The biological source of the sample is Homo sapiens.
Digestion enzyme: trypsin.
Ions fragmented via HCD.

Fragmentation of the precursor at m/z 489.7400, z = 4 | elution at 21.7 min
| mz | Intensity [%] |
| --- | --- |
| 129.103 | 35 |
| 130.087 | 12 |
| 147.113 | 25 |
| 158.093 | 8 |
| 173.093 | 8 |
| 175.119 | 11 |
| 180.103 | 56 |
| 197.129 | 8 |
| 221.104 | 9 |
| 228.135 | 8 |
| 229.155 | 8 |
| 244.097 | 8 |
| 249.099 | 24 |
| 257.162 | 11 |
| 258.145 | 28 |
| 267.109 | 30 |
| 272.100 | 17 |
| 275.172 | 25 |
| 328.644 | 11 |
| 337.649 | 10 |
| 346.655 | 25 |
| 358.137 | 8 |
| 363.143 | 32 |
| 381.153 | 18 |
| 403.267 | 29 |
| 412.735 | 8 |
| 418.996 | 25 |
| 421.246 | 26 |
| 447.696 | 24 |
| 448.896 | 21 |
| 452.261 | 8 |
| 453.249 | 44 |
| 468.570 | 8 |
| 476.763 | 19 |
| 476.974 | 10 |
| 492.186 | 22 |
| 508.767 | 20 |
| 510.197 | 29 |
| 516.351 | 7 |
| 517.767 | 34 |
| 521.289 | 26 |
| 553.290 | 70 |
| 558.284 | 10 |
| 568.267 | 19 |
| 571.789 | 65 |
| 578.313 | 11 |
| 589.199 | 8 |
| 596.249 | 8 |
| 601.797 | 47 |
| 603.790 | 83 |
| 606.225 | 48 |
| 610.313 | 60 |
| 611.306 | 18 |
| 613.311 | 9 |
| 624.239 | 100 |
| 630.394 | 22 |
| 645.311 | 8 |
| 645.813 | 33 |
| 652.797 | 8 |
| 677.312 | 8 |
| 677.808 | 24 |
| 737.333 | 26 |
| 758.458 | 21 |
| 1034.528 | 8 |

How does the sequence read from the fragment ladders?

The precursor is at m/z 489.7400, its charge is 4+, and its neutral mass is 1954.931 Da.

The y ions, taken from the C-terminus, build up from water plus a proton (19.018):
y1 147.113: +128.095 = K
y2 275.172: +128.059 = Q
y3 403.267: +128.095 = K
y4 516.351: +113.084 = L/I
y5 630.394: +114.043 = N
y6 758.458: +128.064 = Q
y8 1034.528: +276.070 = possibly E + M(+15.99)
Subtracting the last y ion from MH+: 921.41 = an unassigned stretch

From the N-terminus, the b series, with one proton (1.007) as its origin:
b2 267.109: +266.102 = possibly E + H
b3 381.153: +114.044 = N
b4 510.197: +129.044 = E
b5 624.239: +114.042 = N
b6 737.333: +113.094 = L/I

Between the cleavages of b 737.333 and y 1034.528, by the precursor mass: 185.08 = possibly A + N, or G + Q

These singly charged ions give only part of the sequence: [266.102 Da]NENL[185.08 Da][276.070 Da]QNLKQK. L stands for leucine or isoleucine, which have the same mass.

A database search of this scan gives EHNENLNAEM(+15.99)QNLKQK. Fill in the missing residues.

- EH: calculated 266.102, observed 266.102
- NA: calculated 185.080, observed 185.08
- EM(+15.99): calculated 276.078, observed 276.070
The peptide's calculated mass is 1954.917 Da.

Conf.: almost certain, 99%
Marked peaks:
147.113  y1+
275.172  y2+
403.267  y3+
516.351  y4+
630.394  y5+
758.458  y6+
453.249  y7++
1034.528  y8+
517.767  y8++
553.290  y9++
610.313  y10++
267.109  b2+
381.153  b3+
510.197  b4+
624.239  b5+
737.333  b6+
129.103  y1-H2O+
130.087  y1-NH3+
257.162  y2-H2O+
258.145  y2-NH3+
421.246  y7-CH4SO++
508.767  y8-H2O++
521.289  y9-CH4SO++
578.313  y10-CH4SO++
601.797  y10-NH3++
249.099  b2-H2O+
363.143  b3-H2O+
492.186  b4-H2O+
606.225  b5-H2O+
228.135  internal NL
358.137  internal NEN